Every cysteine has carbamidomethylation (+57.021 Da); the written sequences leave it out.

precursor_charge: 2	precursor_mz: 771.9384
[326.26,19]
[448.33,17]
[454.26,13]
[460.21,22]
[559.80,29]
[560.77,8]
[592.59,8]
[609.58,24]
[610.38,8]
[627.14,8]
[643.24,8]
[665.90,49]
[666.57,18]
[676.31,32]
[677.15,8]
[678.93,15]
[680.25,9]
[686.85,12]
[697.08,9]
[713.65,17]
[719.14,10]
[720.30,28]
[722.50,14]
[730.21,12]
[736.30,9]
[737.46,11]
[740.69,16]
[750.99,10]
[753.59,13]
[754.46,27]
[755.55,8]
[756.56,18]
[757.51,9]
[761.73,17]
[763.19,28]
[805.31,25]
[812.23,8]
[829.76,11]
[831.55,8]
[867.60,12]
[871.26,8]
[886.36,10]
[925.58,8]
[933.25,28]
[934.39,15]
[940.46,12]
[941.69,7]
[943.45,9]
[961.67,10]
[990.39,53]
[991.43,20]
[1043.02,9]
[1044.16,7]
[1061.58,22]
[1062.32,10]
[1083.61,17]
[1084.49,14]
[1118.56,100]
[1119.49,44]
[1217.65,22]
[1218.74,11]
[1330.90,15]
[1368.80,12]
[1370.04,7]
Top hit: VLLVGAGKESELGDR
Certainty: 98%
Also possible: -
Mods: none | Molecular formula: C66H115N19O23 | Theoretical neutral mass: 1541.8413 Da | Mass error: +13.6 ppm | Bonds covered: 11 of 14 | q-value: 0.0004 | Neutral mass: 1541.862 Da
Fragment ions: 1118.56 (y11) | 990.39 (y9) | 665.90 (y13²⁺) | 1119.49 (y11 13C) | 676.31 (y6) | 559.80 (y11²⁺) | 763.19 (p-H2O²⁺) | 805.31 (y7) | 609.58 (y12²⁺) | 460.21 (y4) | 1217.65 (y12) | 1061.58 (y10) | 991.43 (y9 13C) | 326.26 (b3) | 1083.61 (b11) | 1084.49 (b11 13C) | 722.50 (y14²⁺) | 454.26 (a5) | 1368.80 (b14) | 867.60 (b9) | 1218.74 (y12 13C) | 677.15 (y6 13C) | 610.38 (b7)

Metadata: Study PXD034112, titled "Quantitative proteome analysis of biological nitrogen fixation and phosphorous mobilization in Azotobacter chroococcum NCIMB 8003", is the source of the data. The sample: organism: Azotobacter chroococcum; strain: NCIMB 8003; material: cells. Cleavage enzyme: trypsin. Measured on Orbitrap Fusion (CID). Fragment m/z values are accurate only to about 0.5.